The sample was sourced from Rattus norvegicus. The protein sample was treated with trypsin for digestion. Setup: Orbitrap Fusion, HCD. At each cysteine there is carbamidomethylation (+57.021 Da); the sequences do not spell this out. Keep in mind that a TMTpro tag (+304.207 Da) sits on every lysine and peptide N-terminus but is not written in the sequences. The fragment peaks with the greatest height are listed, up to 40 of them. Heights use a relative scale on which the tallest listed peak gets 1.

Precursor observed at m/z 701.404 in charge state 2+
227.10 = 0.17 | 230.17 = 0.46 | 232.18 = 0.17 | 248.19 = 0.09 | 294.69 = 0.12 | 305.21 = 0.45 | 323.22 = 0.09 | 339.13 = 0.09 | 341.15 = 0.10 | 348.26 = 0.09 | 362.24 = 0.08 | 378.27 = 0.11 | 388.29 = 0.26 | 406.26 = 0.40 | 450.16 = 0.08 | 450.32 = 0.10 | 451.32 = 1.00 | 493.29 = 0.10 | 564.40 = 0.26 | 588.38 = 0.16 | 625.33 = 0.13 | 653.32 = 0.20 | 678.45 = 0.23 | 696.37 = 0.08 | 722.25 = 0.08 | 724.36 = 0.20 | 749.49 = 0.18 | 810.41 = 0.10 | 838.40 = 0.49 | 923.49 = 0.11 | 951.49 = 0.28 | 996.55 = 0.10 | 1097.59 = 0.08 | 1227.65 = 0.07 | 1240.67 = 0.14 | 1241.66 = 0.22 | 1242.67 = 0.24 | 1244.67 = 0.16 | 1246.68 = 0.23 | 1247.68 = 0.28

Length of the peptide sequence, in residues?
7 residues long.

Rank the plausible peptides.
TSCANLK
Probability correct: 99%
Other possibilities: nothing close

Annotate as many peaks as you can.
y1 at 451.32, y2 at 564.40, y3 at 678.45, y4 at 749.49, y6 at 996.55, b1 at 406.26, b2 at 493.29, b3 at 653.32, b4 at 724.36, b5 at 838.40, b6 at 951.49, a1 at 378.27, a3 at 625.33, a4 at 696.37, a5 at 810.41, a6 at 923.49, tag ion at 305.21

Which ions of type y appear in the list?
y1, y2, y3, y4 and y6.

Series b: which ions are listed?
b1, b2, b3, b4, b5 and b6.

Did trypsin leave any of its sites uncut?
No, none.

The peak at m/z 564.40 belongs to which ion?
That peak, m/z 564.40, is y2: the last 2 residues (LK), charge 1+.